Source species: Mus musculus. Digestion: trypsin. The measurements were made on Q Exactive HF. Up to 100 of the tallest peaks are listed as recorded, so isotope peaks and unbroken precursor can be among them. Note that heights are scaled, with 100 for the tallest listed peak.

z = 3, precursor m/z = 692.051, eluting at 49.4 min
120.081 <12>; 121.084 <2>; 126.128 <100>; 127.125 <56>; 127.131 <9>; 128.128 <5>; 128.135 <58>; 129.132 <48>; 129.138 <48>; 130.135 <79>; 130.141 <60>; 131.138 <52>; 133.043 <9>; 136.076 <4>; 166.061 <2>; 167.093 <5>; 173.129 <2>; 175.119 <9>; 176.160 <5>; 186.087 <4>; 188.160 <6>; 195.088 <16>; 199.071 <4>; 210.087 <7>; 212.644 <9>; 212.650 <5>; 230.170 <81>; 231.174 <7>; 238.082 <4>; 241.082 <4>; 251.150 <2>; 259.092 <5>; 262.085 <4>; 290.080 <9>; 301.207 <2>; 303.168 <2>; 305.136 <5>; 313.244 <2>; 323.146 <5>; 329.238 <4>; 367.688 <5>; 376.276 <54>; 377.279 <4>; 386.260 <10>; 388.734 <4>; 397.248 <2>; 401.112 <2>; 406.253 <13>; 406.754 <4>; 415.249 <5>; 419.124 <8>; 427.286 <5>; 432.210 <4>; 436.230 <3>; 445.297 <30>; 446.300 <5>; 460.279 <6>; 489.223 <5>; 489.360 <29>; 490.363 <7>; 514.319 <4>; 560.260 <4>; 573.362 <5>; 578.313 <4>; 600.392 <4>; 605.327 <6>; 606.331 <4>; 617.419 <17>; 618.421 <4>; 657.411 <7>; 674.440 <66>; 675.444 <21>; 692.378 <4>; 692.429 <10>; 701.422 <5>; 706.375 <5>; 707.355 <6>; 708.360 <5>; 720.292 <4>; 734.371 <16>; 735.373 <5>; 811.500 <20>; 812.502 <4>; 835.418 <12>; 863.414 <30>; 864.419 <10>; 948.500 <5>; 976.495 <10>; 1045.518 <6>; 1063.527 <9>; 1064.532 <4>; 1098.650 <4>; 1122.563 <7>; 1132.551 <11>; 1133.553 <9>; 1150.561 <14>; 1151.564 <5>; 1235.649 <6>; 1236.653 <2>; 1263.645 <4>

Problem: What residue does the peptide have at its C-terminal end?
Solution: The residue is lysine (K).

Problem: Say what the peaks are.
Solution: 376.276 y1, 489.360 y2, 617.419 y3, 674.440 y4, 811.500 y5, 406.253 y5^2+, 1098.650 y8, 445.297 b2, 605.327 b3, 303.168 b3^2+, 734.371 b4, 367.688 b4^2+, 863.414 b5, 432.210 b5^2+, 976.495 b6, 1063.527 b7, 1150.561 b8, 1263.645 b9, 600.392 y3-NH3, 657.411 y4-NH3, 427.286 b2-H2O, 1045.518 b7-H2O, 1132.551 b8-H2O, 706.375 a4, 835.418 a5, 948.500 a6, 1122.563 a8, 1235.649 a9, 167.093 HG-CO internal, 186.087 GQ internal, 195.088 HG internal, 241.082 EE-H2O internal, 251.150 LH internal, 259.092 EE internal, 262.085 C(cam)E-CO internal, 290.080 C(cam)E internal, 323.146 HGQ internal, 401.112 C(cam)EE-H2O internal, 419.124 C(cam)EE internal, 436.230 LHGQ internal, 133.043 immonium C(cam), 230.170 whole tag, 126.128 reporter ion, 127.125 reporter ion, 127.131 reporter ion, 128.128 reporter ion, 128.135 reporter ion, 129.132 reporter ion, 129.138 reporter ion, 130.135 reporter ion, 130.141 reporter ion, 131.138 reporter ion, 231.174 whole tag isotope, 377.279 y1 isotope, 406.754 y5^2+ isotope, 446.300 b2 isotope, 490.363 y2 isotope, 606.331 b3 isotope, 618.421 y3 isotope, 675.444 y4 isotope, 735.373 b4 isotope, 812.502 y5 isotope, 864.419 b5 isotope, 1064.532 b7 isotope, 1133.553 b8-H2O isotope, 1151.564 b8 isotope, 1236.653 a9 isotope

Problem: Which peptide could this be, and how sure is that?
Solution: SK(tmt)C(cam)EELSSLHGQLK(tmt) (prob. 99%)

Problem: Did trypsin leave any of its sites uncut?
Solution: Yes, 1: after K2.

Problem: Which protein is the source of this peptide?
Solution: Ribosome-binding protein 1 (Rrbp1, Q99PL5), residues 1134 to 1147; it is shared, with other genes numbering 1.

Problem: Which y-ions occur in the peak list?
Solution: y1, y2, y3, y4, y5 and y8.

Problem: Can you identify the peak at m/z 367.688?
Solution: The ion observed at m/z 367.688 is b4^2+. It represents the first 4 residues (SKCE), charge 2+.